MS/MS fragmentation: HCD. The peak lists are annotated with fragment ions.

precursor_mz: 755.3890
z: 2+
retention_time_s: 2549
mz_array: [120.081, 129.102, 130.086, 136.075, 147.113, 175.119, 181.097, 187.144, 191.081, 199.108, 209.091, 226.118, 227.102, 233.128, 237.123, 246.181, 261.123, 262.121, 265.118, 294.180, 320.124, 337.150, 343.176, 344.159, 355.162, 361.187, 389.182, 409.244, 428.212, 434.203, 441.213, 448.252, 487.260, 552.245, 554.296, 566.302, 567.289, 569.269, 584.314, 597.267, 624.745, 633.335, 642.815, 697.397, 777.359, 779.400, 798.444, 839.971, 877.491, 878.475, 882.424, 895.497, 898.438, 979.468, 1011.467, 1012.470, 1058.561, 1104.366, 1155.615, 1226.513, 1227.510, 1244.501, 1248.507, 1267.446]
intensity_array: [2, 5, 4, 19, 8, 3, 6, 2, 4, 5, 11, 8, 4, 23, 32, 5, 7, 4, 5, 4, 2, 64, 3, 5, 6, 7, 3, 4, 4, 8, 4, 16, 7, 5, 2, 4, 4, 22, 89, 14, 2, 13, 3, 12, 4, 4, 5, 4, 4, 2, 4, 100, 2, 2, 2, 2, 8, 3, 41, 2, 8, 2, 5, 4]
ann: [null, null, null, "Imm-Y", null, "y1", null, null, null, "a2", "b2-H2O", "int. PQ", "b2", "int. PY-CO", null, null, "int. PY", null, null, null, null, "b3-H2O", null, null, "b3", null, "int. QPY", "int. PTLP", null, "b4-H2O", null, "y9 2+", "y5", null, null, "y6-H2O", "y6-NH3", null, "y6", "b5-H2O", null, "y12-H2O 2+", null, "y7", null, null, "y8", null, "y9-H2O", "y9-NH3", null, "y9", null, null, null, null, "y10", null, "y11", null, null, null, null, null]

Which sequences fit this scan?
EPQPYPTLPPGTGR
Probability: 0.99

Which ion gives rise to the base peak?
The identity of the m/z 895.497 peak is y9: the last 9 residues (PTLPPGTGR), charge 1+.

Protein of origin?
von Hippel-Lindau disease tumor suppressor (VHL, P40337), residues 94 to 107.

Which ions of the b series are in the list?
b2 and b3.

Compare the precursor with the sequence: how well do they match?
Calculated m/z 755.3884 implies an error of +0.7 ppm.